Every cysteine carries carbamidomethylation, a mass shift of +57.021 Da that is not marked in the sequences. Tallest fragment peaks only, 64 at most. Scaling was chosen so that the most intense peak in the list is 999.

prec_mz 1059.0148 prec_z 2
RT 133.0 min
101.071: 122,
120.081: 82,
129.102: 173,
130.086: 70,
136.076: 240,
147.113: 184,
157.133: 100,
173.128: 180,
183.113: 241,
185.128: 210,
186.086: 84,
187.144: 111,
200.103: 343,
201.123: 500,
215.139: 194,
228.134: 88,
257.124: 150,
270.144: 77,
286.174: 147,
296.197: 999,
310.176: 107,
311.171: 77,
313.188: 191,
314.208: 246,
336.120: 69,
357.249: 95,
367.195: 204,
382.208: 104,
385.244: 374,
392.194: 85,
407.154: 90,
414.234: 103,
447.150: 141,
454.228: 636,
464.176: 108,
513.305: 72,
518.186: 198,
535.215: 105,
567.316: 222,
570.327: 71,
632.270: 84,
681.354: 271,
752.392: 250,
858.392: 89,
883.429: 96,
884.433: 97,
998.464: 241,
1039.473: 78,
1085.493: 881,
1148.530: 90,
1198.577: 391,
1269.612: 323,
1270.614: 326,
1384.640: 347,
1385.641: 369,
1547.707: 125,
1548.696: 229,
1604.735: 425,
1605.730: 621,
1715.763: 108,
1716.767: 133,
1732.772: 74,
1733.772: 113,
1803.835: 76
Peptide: VTIAQGYDALSS[+27.9949]MANISGYK
Est. probability: 85%
Other candidates: anything else, probability 15%
Precursor error: +0.2 ppm | Matched intensity: 90% | Bond coverage: 18 of 19 | Order taken from the database: V1-T2
Marked peaks: 296.20: b3-H2O | 1085.49: y10 | 454.23: y4 | 1605.73: y15 M+1 | 201.12: b2 | 1604.74: y15 | 1198.58: y11 | 385.24: b4 | 1385.64: y13 M+1 | 1384.64: y13 | 200.10: internal AQ | 1270.61: y12 M+1 | 1269.61: y12 | 681.35: y6 | 752.39: y7 | 314.21: b3 | 998.46: y9 | 183.11: b2-H2O | 136.08: imm(Y) | 567.32: y5 | 185.13: internal IA | 367.20: y3 | 215.14: internal TI | 313.19: internal IAQ | 147.11: y1 | 173.13: a2 | 129.10: y1-H2O | 257.12: internal AQG | 286.17: internal TIA | 1716.77: y16-NH3 M+1 | 1547.71: y14 | 101.07: imm(Q) | 1733.77: y16 M+1 | 187.14: internal TI-CO | 1715.76: y16-NH3 | 464.18: internal QGYD | 310.18: y2 | 414.23: internal TIAQ | 157.13: internal IA-CO | 884.43: y8 M+1 | 883.43: y8 | 357.25: a4 | 407.15: internal GYDA | 858.39: y16-NH3++ | 228.13: internal NI | 186.09: internal QG | 1803.84: y17 | 1732.77: y16 | 513.31: b5 | 570.33: b6 | 130.09: y1-NH3 | 336.12: internal GYD

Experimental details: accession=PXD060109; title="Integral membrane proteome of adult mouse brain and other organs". This one is from Mus musculus. Sample details: genotype: wild type; material: heart; extract: integral membrane fraction (carbonate-extracted); time: adult. Digest: trypsin.